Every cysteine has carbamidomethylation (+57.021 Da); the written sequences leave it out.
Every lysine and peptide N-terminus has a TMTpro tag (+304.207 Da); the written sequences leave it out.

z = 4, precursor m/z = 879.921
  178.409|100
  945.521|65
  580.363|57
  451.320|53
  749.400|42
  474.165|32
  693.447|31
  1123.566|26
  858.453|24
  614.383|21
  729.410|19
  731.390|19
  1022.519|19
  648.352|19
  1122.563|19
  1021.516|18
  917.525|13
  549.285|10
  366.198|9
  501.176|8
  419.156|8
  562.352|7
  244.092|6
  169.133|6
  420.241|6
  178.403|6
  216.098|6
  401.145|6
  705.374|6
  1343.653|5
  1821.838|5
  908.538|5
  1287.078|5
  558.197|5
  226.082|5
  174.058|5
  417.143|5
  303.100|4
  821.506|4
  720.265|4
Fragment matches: QS internal = 216.098; DQ internal = 244.092; b1 = 420.241; y1 = 451.320; PGGCE internal = 501.176; b2 = 549.285; PGGCEG internal = 558.197; y2-H2O = 562.352; y2 = 580.363; b3 = 648.352; y3 = 693.447; b4-H2O = 731.390; b4 = 749.400; y4 = 821.506; y5 = 908.538; a6 = 917.525; b6 = 945.521
Leading candidate: DEVTPVPGGCEGPM(ox)TSAASDQSDSQLEK (probable)
Modifications: oxidation on M14
Molecular formula: C132[13C]14H236N34[15N]4O57S2
Matched intensity: 50%
Backbone bonds with an ion: 10 of 27
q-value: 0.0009
Source protein: Biorientation of chromosomes in cell division protein 1-like 1 (BOD1L1, Q8NFC6)
Protein positions: 1966-1993
Organism: Homo sapiens
Neutral mass: 3515.655 Da
Stretches of unproven order: P5-V6, P7-D23

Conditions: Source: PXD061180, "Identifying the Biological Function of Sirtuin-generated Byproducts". The sample originates from Homo sapiens. Digestion protease: trypsin. Instrument = Orbitrap Fusion Lumos; fragmentation = HCD.